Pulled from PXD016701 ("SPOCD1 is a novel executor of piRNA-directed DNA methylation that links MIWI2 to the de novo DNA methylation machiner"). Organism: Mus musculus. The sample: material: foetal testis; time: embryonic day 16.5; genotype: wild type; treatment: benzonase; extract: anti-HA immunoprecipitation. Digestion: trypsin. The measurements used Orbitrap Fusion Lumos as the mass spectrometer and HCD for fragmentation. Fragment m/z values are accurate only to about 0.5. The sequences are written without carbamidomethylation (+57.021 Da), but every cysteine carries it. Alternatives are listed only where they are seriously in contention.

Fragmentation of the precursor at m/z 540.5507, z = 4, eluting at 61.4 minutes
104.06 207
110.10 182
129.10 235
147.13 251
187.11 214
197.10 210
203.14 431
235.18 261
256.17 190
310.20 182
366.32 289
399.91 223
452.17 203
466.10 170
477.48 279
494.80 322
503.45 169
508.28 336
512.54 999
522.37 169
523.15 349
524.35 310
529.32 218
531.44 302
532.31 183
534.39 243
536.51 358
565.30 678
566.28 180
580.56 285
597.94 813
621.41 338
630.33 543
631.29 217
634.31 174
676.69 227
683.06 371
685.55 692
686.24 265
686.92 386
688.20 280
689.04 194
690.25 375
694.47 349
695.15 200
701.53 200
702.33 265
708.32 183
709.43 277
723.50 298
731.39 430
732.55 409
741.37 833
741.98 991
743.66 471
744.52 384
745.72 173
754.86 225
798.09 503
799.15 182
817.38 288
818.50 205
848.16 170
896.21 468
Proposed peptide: IPSAPVIPTHQTSVTTERPK
Certainty: high, 99%
Other candidates: none found
PTMs: none
Formula: C95H159N27O30
Precursor mass error: -0.4 ppm
Bond coverage: 9 of 19
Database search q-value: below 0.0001
Organism: Mus musculus
Measured neutral mass: 2158.174 Da
Residues whose order the peaks leave open: P2-A4, P8-V14, E17-P19
Assignments: 741.37 = y13^2, 597.94 = y16^3, 565.30 = b6, 630.33 = y5, 798.09 = y14^2, 896.21 = y16^2, 731.39 = y6, 683.06 = y19^3, 494.80 = y13^3, 366.32 = y6^2, 147.13 = y1, 129.10 = y1-H2O, 529.32 = y4, 631.29 = y5 isotope, 110.10 = imm(H), 566.28 = b6 isotope, 466.10 = b5